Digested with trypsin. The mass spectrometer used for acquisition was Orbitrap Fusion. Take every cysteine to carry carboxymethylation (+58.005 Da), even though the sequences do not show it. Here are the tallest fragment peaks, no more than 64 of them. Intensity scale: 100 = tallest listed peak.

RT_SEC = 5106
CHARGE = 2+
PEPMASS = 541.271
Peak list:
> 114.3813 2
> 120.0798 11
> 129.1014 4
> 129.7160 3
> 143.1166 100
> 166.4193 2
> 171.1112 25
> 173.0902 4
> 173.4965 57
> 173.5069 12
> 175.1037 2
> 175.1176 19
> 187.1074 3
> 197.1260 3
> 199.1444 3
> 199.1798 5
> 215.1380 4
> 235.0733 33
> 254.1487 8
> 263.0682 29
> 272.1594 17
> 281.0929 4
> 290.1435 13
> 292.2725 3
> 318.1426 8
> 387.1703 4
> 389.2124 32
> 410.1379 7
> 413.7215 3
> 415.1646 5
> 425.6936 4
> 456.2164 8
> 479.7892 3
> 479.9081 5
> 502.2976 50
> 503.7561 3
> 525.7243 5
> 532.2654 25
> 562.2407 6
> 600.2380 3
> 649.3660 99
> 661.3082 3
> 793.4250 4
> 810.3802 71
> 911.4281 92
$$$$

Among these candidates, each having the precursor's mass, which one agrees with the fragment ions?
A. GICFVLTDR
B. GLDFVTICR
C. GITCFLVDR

C, namely GITCFLVDR. Matching b and y ions: 5 for A, 4 for B and 10 for C.

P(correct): 99%
Peak labels: a2 = 143.1166, y5 = 649.3660, y7 = 911.4281, y6 = 810.3802, y4 = 502.2976, TC-CO internal = 235.0733, y3 = 389.2124, TC internal = 263.0682, precursor-H2O++ = 532.2654, b2 = 171.1112, y1 = 175.1176, b3 = 272.1594, y2 = 290.1435, imm F = 120.0798, b3-H2O = 254.1487, y7++ = 456.2164, TCF internal = 410.1379, b5-H2O = 562.2407, b4-H2O = 415.1646, IT internal = 215.1380, y8-H2O++ = 503.7561, IT-H2O internal = 197.1260